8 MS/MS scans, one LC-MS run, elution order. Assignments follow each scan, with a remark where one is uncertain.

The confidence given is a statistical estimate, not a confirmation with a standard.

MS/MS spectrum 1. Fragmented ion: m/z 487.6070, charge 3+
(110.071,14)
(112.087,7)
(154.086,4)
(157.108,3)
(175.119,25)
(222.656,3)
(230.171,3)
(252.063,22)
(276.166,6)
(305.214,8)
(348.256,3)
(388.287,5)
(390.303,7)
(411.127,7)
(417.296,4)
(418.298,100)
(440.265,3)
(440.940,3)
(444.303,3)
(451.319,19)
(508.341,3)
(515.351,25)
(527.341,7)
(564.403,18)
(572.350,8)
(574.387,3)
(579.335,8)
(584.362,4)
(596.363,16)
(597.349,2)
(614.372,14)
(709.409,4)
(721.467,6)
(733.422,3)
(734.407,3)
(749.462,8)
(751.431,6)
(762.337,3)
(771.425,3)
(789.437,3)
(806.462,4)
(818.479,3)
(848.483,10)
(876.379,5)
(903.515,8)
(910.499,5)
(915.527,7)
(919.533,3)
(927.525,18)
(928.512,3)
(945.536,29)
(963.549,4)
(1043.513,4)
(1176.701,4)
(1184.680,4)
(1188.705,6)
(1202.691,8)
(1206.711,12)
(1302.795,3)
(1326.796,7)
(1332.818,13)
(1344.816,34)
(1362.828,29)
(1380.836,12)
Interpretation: [TMTpro]-LPPHST[Phospho]IRR
Probability: 90%
Could also be: [TMTpro]-LPPHS[Phospho]TIRR, 10%
Elemental formula: C55[13C]7H107N18[15N]2O18P
Calculated mass: 1459.7985 Da
Mass error: +0.4 ppm
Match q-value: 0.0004
Protein match: WD repeat-containing protein 7 (Wdr7, Q9ERH3)
Stretches of unproven order: P3-H4, S5-T6, I7-R8
Peak assignments for the first candidate:
175.119 → y1
444.303 → y3
222.656 → y3++
1043.513 → y8
418.298 → b1
515.351 → b2
749.462 → b4
157.108 → y1-H2O
527.341 → y4-H3PO4
614.372 → y5-H3PO4
751.431 → y6-H3PO4
848.483 → y7-H3PO4
945.536 → y8-H3PO4
818.479 → b5-H2O
919.533 → b6-H3PO4
1188.705 → b8-H3PO4
390.303 → a1
721.467 → a4
110.071 → imm H
112.087 → imm R-NH3
305.214 → tag ion

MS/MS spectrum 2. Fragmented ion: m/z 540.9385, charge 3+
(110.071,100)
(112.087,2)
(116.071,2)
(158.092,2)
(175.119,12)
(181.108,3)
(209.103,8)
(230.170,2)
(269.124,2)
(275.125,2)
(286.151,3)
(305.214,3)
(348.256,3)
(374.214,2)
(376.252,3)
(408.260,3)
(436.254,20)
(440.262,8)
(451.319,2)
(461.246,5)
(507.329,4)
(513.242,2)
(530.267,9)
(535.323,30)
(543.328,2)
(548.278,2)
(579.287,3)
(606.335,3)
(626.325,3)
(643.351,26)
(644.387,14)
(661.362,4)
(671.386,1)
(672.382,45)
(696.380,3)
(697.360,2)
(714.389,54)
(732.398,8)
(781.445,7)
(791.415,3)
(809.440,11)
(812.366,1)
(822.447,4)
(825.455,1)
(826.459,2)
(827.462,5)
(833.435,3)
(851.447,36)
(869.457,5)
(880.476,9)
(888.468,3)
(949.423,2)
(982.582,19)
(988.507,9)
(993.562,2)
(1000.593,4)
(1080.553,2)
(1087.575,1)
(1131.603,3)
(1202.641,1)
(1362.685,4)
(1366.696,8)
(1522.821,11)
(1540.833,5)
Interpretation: [TMTpro]-MVHHALS[Phospho]SAQR
Probability: 95%
Could also be: nothing close
Elemental formula: C59[13C]7H111N20[15N]2O21PS
Calculated mass: 1619.7928 Da
Mass error: +0.5 ppm
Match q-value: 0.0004
Protein match: Atlastin GTPase 2 (Atl2, A0A0G2JZY7)
Stretches of unproven order: A9-Q10
Peak assignments:
175.119 → y1
374.214 → y3
461.246 → y4
812.366 → y7
949.423 → y8
436.254 → b1
535.323 → b2
672.382 → b3
809.440 → b4
880.476 → b5
993.562 → b6
158.092 → y1-NH3
286.151 → y2-NH3
530.267 → y5-H3PO4
643.351 → y6-H3PO4
714.389 → y7-H3PO4
851.447 → y8-H3PO4
988.507 → y9-H3PO4
1087.575 → y10-H3PO4
408.260 → a1
507.329 → a2
644.387 → a3
781.445 → a4
181.108 → internal HA-CO
209.103 → internal HA
275.125 → internal HH
110.071 → imm H
112.087 → imm R-NH3
305.214 → tag ion

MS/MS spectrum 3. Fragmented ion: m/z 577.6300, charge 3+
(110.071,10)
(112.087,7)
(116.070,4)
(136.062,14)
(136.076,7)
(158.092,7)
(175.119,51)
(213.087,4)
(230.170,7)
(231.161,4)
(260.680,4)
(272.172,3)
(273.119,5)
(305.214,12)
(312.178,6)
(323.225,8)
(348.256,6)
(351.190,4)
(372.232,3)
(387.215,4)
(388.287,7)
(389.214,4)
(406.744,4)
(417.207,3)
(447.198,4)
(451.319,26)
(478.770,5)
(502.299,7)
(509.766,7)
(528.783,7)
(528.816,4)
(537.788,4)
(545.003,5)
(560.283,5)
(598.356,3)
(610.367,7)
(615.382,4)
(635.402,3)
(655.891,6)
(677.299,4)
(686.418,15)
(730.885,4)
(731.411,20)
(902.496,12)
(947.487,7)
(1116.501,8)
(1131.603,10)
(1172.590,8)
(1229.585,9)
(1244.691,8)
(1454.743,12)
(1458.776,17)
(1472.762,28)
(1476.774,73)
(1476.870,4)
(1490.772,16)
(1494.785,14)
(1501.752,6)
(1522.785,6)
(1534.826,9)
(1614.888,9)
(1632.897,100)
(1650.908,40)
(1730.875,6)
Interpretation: [TMTpro]-RSNS[Phospho]SEALLVDR
Probability: 80%
Could also be: [TMTpro]-RS[Phospho]NSSEALLVDR, 20%
Protein match: Coiled-coil domain containing 120 (Ccdc120, A0ABK0L0U5)
Peak assignments for the first candidate:
175.119 → y1
389.214 → y3
502.299 → y4
615.382 → y5
686.418 → y6
902.496 → y8
231.161 → b1++
1116.501 → b7
1229.585 → b8
158.092 → y1-NH3
273.119 → y2-NH3
598.356 → y5-NH3
1172.590 → y11-H3PO4
731.411 → b4-H3PO4
947.487 → b6-H3PO4
509.766 → b7-H3PO4++
1131.603 → b8-H3PO4
1244.691 → b9-H3PO4
1458.776 → b11-H3PO4
1730.875 → prec
112.087 → imm R-NH3
305.214 → tag ion

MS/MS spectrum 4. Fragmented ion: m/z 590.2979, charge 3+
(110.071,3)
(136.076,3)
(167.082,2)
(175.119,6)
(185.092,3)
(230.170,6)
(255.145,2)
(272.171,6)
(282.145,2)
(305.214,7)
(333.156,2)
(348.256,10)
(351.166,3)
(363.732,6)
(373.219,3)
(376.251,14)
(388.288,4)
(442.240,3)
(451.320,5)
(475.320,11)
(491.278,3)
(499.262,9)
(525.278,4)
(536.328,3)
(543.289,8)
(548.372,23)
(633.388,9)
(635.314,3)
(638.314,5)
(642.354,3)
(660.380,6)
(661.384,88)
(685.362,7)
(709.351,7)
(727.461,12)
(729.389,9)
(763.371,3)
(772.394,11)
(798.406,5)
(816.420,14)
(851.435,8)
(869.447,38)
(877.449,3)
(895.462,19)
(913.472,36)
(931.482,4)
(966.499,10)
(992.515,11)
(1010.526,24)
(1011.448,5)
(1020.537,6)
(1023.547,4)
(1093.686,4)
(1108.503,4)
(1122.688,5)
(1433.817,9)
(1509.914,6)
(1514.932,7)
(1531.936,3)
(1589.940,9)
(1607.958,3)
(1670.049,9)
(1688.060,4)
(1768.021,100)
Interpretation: [TMTpro]-AVDAPPSSVTS[Phospho]TPR
Probability: 70%
Could also be: [TMTpro]-AVDAPPSSVT[Phospho]STPR, 20%
Protein match: Similar to CLIP-170-related protein (Predicted) (Clip3, A6J9W1)
Peak assignments for the first candidate:
175.119 → y1
272.171 → y2
373.219 → y3
1011.448 → y9
1108.503 → y10
376.251 → b1
475.320 → b2
661.384 → b4
255.145 → y2-NH3
442.240 → y4-H3PO4
543.289 → y5-H3PO4
642.354 → y6-H3PO4
729.389 → y7-H3PO4
816.420 → y8-H3PO4
913.472 → y9-H3PO4
1010.526 → y10-H3PO4
348.256 → a1
633.388 → a4
282.145 → internal PPS
305.214 → tag ion

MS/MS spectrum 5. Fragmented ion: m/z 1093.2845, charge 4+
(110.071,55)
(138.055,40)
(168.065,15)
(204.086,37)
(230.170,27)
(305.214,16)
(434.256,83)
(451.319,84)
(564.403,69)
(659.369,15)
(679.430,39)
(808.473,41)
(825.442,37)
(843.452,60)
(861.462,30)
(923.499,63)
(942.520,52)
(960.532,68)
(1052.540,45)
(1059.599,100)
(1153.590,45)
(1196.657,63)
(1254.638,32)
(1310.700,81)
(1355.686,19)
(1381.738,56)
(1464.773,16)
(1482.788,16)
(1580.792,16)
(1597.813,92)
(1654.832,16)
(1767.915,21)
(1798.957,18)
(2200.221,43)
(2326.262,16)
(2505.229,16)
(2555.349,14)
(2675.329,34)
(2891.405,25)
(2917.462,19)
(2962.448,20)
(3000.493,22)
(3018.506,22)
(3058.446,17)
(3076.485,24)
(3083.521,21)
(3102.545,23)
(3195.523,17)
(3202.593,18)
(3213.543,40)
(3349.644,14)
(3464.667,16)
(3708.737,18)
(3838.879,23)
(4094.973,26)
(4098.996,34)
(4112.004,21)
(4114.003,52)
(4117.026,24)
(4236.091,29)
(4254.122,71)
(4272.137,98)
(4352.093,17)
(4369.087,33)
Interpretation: [TMTpro]-EPQTTVVHNATDGIK[TMTpro]GS[Phospho]TESC[Carbamidomethyl]NTTTEDEDLK[TMTpro]
Probability: 40%
Could also be: [TMTpro]-EPQTTVVHNATDGIK[TMTpro]GSTES[Phospho]C[Carbamidomethyl]NTTTEDEDLK[TMTpro], 40%; [TMTpro]-EPQTTVVHNATDGIK[TMTpro]GST[Phospho]ESC[Carbamidomethyl]NTTTEDEDLK[TMTpro], 15%
Protein match: Calcium/calmodulin-dependent protein kinase type II subunit gamma (Camk2g, P11730)
Peak assignments for the first candidate:
451.319 → y1
564.403 → y2
679.430 → y3
808.473 → y4
923.499 → y5
1052.540 → y6
1153.590 → y7
1254.638 → y8
1355.686 → y9
434.256 → b1
659.369 → b3
861.462 → b5
960.532 → b6
1059.599 → b7
1196.657 → b8
1310.700 → b9
1381.738 → b10
1482.788 → b11
1597.813 → b12
1654.832 → b13
1767.915 → b14
2200.221 → b15
2505.229 → y17-H3PO4
2675.329 → y19-H3PO4
2891.405 → y21-H3PO4
2962.448 → y22-H3PO4
3076.485 → y23-H3PO4
3213.543 → y24-H3PO4
3838.879 → y30-H3PO4
843.452 → b5-H2O
942.520 → b6-H2O
1464.773 → b11-H2O
1580.792 → b12-NH3
2326.262 → b17-H3PO4
2917.462 → b22-H3PO4
3018.506 → b23-H3PO4
3349.644 → b26-H3PO4
3464.667 → b27-H3PO4
3708.737 → b29-H3PO4
110.071 → imm H
305.214 → tag ion

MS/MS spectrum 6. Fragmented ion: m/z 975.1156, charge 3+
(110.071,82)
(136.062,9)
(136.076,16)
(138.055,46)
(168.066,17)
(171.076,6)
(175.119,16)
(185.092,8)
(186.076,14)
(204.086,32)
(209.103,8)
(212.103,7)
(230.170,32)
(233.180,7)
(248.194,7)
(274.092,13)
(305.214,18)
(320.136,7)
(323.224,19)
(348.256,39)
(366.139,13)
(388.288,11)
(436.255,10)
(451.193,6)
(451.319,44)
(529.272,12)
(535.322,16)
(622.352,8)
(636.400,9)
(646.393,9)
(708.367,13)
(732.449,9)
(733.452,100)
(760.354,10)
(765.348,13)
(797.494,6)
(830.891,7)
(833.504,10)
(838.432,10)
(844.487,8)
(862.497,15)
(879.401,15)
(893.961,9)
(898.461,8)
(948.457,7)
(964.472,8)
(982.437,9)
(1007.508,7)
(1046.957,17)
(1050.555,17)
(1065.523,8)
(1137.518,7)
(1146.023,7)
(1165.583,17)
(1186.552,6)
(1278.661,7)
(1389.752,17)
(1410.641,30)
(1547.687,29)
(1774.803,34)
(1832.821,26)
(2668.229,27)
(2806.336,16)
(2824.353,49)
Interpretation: [TMTpro]-MVSSEGS[Phospho]TESEHLDGMEPGQK[TMTpro]
Probability: 65%
Could also be: [TMTpro]-MVSSEGSTES[Phospho]EHLDGMEPGQK[TMTpro], 15%; [TMTpro]-MVSSEGST[Phospho]ESEHLDGMEPGQK[TMTpro], 10%; [TMTpro]-MVSS[Phospho]EGSTESEHLDGMEPGQK[TMTpro], 5%
Protein match: PTPRF interacting protein alpha 2 (Ppfia2, A0A8I6AM56)
Peak assignments for the first candidate:
451.319 → y1
636.400 → y3
733.452 → y4
862.497 → y5
1050.555 → y7
1165.583 → y8
1278.661 → y9
708.367 → y10++
436.255 → b1
535.322 → b2
622.352 → b3
838.432 → b5
844.487 → y5-H2O
1146.023 → y19-H3PO4++
964.472 → b7-H3PO4
1065.523 → b8-H3PO4
1410.641 → b11-H3PO4
1547.687 → b12-H3PO4
830.891 → b13-H3PO4++
1832.821 → b15-H3PO4
982.437 → b16-H3PO4++
1046.957 → b17-H3PO4++
110.071 → imm H
305.214 → tag ion

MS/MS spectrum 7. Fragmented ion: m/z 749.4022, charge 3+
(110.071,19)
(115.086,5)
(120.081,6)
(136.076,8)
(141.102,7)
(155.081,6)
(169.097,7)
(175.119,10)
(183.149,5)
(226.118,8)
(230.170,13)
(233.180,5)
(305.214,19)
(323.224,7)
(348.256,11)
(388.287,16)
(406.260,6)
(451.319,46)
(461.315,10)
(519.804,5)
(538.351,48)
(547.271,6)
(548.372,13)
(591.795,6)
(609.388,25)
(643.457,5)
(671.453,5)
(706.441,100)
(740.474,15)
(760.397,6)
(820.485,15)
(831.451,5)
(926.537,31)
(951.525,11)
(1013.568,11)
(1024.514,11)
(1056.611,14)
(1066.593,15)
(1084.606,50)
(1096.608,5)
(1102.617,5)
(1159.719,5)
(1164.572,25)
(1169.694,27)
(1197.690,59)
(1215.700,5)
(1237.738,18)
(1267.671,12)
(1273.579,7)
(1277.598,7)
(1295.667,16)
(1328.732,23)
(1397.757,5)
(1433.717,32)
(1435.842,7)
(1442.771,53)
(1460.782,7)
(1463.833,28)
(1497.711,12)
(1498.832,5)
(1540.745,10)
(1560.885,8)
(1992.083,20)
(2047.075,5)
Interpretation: [TMTpro]-RPIS[Phospho]ADSAIMNPASK[TMTpro]
Probability: 99%
Could also be: nothing close
Elemental formula: C81[13C]14H163N22[15N]4O31PS
Calculated mass: 2245.1787 Da
Mass error: +2.7 ppm
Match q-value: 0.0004
Protein match: Clathrin heavy chain 1 (Cltc, P11442)
Stretches of unproven order: P2-I3, S4-D6, S7-A8
Peak assignments:
451.319 → y1
538.351 → y2
609.388 → y3
706.441 → y4
820.485 → y5
951.525 → y6
461.315 → b1
671.453 → b3
1024.514 → b6
591.795 → b8++
1295.667 → b9
1540.745 → b11
740.474 → b4-H3PO4
406.260 → b5-H3PO4++
926.537 → b6-H3PO4
1013.568 → b7-H3PO4
547.271 → b7-H2O++
1084.606 → b8-H3PO4
1164.572 → b8-H2O
1197.690 → b9-H3PO4
1328.732 → b10-H3PO4
1442.771 → b11-H3PO4
643.457 → a3
1267.671 → a9
141.102 → internal PA-CO
169.097 → internal PA
305.214 → tag ion

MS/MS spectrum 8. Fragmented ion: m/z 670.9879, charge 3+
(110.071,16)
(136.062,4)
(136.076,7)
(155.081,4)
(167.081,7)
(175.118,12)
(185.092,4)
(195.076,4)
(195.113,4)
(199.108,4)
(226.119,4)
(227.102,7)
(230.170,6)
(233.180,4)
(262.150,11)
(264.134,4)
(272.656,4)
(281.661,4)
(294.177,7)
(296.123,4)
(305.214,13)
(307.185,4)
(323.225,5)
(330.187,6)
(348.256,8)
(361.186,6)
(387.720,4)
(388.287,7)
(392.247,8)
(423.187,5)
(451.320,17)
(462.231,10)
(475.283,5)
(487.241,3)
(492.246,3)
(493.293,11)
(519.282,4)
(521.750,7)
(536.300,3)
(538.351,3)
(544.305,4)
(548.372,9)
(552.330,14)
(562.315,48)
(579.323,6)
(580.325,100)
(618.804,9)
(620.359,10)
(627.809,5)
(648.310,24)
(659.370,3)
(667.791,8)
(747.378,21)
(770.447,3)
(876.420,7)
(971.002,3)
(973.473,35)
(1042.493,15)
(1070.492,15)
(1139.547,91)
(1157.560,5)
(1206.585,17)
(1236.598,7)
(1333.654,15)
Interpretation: [TMTpro]-STSPPPS[Phospho]PEVWAESR
Probability: 99%
Could also be: nothing close
Elemental formula: C79[13C]7H133N20[15N]2O31P
Calculated mass: 2009.9420 Da
Mass error: -0.1 ppm
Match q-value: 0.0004
Stretches of unproven order: P5-S7, A12-E13
Peak assignments:
175.118 → y1
262.150 → y2
462.231 → y4
648.310 → y5
747.378 → y6
876.420 → y7
973.473 → y8
487.241 → y8++
667.791 → y11++
392.247 → b1
493.293 → b2
580.325 → b3
1042.493 → y9-H3PO4
521.750 → y9-H3PO4++
1139.547 → y10-H3PO4
1236.598 → y11-H3PO4
618.804 → y11-H3PO4++
1333.654 → y12-H3PO4
475.283 → b2-H2O
562.315 → b3-H2O
659.370 → b4-H2O
552.330 → a3
167.081 → internal SP-H2O
185.092 → internal SP
195.113 → internal PP
199.108 → internal PE-CO
227.102 → internal PE
305.214 → tag ion

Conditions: The sample derives from Rattus norvegicus. Sample details: material: hippocampus; time: aged (70 weeks old at start); extract: phosphopeptide enrichment; tmt mix: ethanol gavage and water gavage rats; fraction: 4. Proteins were cut into peptides with trypsin. These spectra were measured on Q Exactive HF.